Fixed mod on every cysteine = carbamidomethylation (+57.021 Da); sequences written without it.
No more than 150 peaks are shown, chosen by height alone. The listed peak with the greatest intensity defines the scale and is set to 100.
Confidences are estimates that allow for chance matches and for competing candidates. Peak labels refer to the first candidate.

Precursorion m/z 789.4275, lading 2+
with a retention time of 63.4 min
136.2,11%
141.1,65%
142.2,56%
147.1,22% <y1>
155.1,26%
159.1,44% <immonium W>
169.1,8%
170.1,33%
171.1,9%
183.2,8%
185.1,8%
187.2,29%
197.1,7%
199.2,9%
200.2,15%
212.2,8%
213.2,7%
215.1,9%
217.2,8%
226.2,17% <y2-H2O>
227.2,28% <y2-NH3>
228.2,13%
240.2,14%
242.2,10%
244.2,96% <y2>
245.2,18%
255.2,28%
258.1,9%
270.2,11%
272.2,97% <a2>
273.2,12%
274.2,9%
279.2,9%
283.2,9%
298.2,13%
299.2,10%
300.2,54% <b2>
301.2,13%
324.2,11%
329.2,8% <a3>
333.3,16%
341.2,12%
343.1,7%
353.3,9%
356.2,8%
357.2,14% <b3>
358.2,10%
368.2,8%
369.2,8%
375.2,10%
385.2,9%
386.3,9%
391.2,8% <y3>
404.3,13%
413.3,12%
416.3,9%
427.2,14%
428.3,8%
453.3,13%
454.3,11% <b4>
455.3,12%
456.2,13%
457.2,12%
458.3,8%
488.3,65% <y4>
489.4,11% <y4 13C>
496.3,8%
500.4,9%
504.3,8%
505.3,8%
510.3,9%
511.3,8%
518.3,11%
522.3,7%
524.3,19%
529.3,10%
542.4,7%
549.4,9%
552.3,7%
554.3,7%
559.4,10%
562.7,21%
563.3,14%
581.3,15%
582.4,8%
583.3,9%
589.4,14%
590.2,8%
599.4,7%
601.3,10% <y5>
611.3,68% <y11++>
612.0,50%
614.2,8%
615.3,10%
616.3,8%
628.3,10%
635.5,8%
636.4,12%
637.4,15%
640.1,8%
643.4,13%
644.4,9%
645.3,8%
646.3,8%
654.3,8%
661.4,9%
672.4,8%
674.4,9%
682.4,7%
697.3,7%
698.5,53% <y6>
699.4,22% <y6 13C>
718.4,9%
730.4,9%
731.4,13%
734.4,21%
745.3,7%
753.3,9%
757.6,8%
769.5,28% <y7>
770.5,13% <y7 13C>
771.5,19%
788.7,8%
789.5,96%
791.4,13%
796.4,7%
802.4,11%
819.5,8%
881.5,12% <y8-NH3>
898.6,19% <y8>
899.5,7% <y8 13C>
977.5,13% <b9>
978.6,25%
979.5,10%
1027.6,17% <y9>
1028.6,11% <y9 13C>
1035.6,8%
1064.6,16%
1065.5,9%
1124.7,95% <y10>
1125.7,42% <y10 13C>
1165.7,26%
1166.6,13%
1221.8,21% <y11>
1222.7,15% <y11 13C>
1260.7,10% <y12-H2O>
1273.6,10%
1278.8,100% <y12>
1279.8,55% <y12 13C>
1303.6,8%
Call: LWGPPEEAPLPFPK
Match confidence: 0.98
Modifications: none | Explained intensity: 41% | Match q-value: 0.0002 | Neutral mass: 1576.840 Da | Order not fixed by the main ion series: L1-W2

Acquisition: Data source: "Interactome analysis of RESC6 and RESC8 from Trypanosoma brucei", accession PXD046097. Organism: Trypanosoma brucei. Biotin labelling (100 µM, 20 min), mitochondrial isolation, streptavidin bead pulldown, SDS-aided on-bead precipitation and trypsin digestion; nano-LC on a 65 cm CSH C18 column, Orbitrap Fusion Lumos, DDA with HCD and ion trap MS2. Conditions of this sample: strain: procyclic form 29-13; material: mitochondrial extract; extract: streptavidin pulldown of biotinylated proteins; genotype: RESC8-TurboID, RESC14 RNAi. The digesting enzyme was trypsin. Run on Orbitrap Fusion Lumos, fragmented with HCD. Fragment masses are of low resolution, good to about 0.5 m/z.